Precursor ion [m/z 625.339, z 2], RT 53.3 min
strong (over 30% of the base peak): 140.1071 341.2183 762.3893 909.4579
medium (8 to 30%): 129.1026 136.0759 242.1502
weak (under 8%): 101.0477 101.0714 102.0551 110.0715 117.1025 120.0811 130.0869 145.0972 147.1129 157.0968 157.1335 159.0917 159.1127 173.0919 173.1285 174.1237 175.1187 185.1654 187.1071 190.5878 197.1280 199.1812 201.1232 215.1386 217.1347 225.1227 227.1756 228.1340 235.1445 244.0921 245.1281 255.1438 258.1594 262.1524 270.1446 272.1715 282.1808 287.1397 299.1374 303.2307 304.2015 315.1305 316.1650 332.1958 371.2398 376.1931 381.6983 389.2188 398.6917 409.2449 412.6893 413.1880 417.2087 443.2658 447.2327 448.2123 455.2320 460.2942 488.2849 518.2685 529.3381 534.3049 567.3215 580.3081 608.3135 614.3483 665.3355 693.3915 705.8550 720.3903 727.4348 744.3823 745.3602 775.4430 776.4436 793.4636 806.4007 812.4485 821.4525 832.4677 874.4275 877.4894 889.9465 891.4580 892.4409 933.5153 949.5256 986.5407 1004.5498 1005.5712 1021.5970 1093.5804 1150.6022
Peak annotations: 175.1187 y1 +R, 262.1524 y2 +S, 376.1931 y3 +N, 447.2327 y4 +A, 518.2685 y5 +A, 665.3355 y6 +F, 762.3893 y7 +P, 381.6983 y7^2+, 909.4579 y8 +F, 455.2320 y8^2+, 1093.5804 y9 +K[Propionyl], 1150.6022 y10 +G, 157.0968 b2 +VG, 341.2183 b3 +K[Propionyl], 488.2849 b4 +F, 245.1281 y2-NH3, 744.3823 y7-H2O, 745.3602 y7-NH3, 129.1026 a2, 460.2942 a4, 242.1502 int(GK[Propionyl]), 304.2015 int(K[Propionyl]F-CO), 316.1650 int(PFA), 332.1958 int(K[Propionyl]F), 389.2188 int(GK[Propionyl]F), 120.0811 imm F
Hits:
1. VGK[Propionyl]FPFAANSR	fairly confident
Mods: propionylation on K3
Chemical formula: C58H88N16O15
Theoretical neutral mass: 1248.6615 Da
Cleavages seen: 10 of 10
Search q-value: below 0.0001
Species: Homo sapiens

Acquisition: The sample comes from Homo sapiens. Total extracts run on SDS-PAGE; histone and SNAP-H3.3 bands excised, propionylated, trypsin digested, C8 StageTip cleaned; C18 nanoLC 50-min gradient, Q Exactive HF DDA top10. Experimental condition: strain: U2OS; material: cells (histone gel bands from total extract). Proteins were digested with trypsin. Instrument: Q Exactive HF; fragmentation: HCD.